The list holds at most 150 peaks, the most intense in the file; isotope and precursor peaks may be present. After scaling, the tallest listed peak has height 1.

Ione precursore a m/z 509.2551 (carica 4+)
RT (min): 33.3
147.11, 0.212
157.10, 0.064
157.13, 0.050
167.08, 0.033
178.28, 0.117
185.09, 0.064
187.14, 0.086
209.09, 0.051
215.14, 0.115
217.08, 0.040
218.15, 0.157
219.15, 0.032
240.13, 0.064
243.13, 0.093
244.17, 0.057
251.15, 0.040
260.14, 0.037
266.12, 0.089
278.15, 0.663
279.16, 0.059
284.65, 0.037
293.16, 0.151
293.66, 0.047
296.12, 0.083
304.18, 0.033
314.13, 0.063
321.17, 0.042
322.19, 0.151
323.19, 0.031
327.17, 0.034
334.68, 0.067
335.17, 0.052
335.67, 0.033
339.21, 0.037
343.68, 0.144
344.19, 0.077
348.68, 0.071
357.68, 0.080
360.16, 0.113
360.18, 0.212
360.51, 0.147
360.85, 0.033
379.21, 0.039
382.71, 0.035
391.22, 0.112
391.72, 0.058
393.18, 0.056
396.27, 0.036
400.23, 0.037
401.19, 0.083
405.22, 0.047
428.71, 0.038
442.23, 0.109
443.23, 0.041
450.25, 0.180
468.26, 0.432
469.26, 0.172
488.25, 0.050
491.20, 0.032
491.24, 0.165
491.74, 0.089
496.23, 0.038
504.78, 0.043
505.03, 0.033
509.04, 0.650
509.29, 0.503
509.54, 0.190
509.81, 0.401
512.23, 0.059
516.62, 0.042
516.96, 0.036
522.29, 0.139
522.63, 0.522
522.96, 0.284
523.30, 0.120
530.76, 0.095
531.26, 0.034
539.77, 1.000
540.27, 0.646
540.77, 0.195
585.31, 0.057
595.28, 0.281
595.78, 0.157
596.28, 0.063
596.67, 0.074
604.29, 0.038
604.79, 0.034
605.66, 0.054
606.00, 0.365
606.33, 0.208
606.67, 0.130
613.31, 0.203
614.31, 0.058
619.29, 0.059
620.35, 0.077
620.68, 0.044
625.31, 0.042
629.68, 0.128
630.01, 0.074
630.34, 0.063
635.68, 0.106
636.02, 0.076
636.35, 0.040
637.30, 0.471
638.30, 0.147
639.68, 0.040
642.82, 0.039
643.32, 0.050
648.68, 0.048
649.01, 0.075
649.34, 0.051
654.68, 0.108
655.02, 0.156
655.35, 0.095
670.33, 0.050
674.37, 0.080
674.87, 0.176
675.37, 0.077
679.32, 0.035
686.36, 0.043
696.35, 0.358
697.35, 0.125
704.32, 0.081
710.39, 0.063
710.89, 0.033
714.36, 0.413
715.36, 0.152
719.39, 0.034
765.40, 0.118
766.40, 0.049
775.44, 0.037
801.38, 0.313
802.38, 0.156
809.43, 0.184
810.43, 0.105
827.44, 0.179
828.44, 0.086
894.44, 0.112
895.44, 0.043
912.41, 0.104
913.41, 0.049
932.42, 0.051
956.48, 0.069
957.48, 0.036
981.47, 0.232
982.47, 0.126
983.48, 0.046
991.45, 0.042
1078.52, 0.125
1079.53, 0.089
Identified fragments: y1 +K at 147.11, y2 +M at 278.15, y3 +D at 393.18, y5 +PF at 637.30, y6 +K at 765.40, y7 +E at 894.44, y8 +S at 981.47, y8²⁺ at 491.24, y9 +P at 1078.52, y9²⁺ at 539.77, y9³⁺ at 360.18, y10²⁺ +E at 604.29, b3 +ALH at 322.19, b4 +Q at 450.25, b5 +Y at 613.31, b6 +T at 714.36, b6²⁺ at 357.68, b7 +L at 827.44, b8 +E at 956.48, y2-H2O at 260.14, y5-H2O at 619.29, y9-H2O²⁺ at 530.76, y10-H2O²⁺ at 595.28, b3-H2O at 304.18, b6-H2O at 696.35, b6-H2O²⁺ at 348.68, b7-H2O at 809.43, b7-H2O²⁺ at 405.22, a2 at 157.13, a5 at 585.31, a6 at 686.36, internal PS-CO at 157.10, internal PS-H2O at 167.08, internal PS at 185.09, internal TL-CO at 187.14, internal TL at 215.14, internal SE at 217.08, internal LE at 243.13, internal LH at 251.15, internal HQ at 266.12, internal EPS-H2O at 296.12, internal EPS at 314.13, internal PFD at 360.16, internal LHQ at 379.21, internal PSEK at 442.23, internal KPFD at 488.25, internal PFDM at 491.20, y2 M+1 at 279.16, b3 M+1 at 323.19, y9³⁺ M+1 at 360.51, y9³⁺ M+2 at 360.85, internal PSEK M+1 at 443.23, y8²⁺ M+1 at 491.74, y9-H2O²⁺ M+1 at 531.26, y9²⁺ M+1 at 540.27, y9²⁺ M+2 at 540.77, y10-H2O²⁺ M+1 at 595.78, y10-H2O²⁺ M+2 at 596.28, y10²⁺ M+1 at 604.79, b5 M+1 at 614.31, y5 M+1 at 638.30, b6-H2O M+1 at 697.35, b6 M+1 at 715.36, y6 M+1 at 766.40, b7-H2O M+1 at 810.43, b7 M+1 at 828.44, y7 M+1 at 895.44, b8 M+1 at 957.48, y8 M+1 at 982.47, y8 M+2 at 983.48, y9 M+1 at 1079.53
Interpretation: ALHQYTLEPSEKPFDMK, probability 99%
Mods: none; Calculated mass: 2032.9928 Da; Intensity explained: 52%

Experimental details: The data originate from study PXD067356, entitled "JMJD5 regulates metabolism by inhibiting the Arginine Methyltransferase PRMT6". Species listed for the study: Homo sapiens and Mus musculus. Experimental condition: genotype: JMJD5 wild type. Proteins were digested with trypsin. Mass spectrometer Orbitrap Fusion Lumos, fragmentation HCD.